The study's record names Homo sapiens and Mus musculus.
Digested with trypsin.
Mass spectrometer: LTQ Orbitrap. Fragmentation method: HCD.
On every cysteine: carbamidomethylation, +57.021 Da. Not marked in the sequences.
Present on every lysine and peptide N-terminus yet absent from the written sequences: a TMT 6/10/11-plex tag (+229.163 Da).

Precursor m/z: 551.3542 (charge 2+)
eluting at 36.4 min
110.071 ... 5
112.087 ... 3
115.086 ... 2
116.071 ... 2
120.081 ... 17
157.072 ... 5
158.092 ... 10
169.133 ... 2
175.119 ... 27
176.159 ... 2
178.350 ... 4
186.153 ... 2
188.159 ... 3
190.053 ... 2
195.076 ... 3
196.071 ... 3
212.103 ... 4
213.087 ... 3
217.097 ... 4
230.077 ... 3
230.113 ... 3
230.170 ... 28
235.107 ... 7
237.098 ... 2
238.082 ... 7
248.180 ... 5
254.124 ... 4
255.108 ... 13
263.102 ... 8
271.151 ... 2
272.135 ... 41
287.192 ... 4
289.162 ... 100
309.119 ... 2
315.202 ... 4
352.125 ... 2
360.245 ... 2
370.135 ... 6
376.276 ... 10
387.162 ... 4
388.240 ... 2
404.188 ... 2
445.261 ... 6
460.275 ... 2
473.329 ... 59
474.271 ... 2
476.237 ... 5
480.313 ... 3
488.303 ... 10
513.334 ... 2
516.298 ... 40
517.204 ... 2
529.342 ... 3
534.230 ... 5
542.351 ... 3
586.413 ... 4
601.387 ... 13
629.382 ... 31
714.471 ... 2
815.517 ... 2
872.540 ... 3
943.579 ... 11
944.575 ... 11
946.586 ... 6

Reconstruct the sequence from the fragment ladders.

The precursor ion at m/z 551.3542 carries charge 2+, so its neutral mass is 1100.694 Da.

y series, C-terminal end first, starting from the mass of water plus a proton (19.018):
y1 376.276: +357.258 = K(+229.16)
y2 473.329: +97.053 = P
y3 586.413: +113.084 = L/I
y(n) 714.471: +128.058 = perhaps Q, or A + G (order unknown)
y(n) 815.517: +101.046 = T
MH+ minus the last y ion: 286.18 = G with the terminal +229.16

Start at 1.007 (a proton) and follow the b series from the N-terminus:
b1 287.192: +286.185 = G with the terminal +229.16
b2 388.240: +101.048 = T
b3 445.261: +57.021 = G
b4 516.298: +71.037 = A
b5 629.382: +113.084 = L/I
Subtract the last b ion from the whole peptide (MH+, less water): 454.31 = perhaps K(+229.16) + P (order unknown)

The matched peptide reads GTGAIPK and has a calculated mass of 1100.696 Da. Telling L from I takes more than these masses.

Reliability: very strong, 99%
Matched peaks: 212.103 [int. TGA-H2O] | 230.113 [int. TGA] | 230.170 [whole tag] | 287.192 [b1] | 360.245 [a2] | 376.276 [y1] | 388.240 [b2] | 445.261 [b3] | 473.329 [y2] | 488.303 [a4] | 516.298 [b4] | 542.351 [parent-H2O^2] | 586.413 [y3] | 601.387 [a5] | 629.382 [b5] | 714.471 [y5] | 815.517 [y6]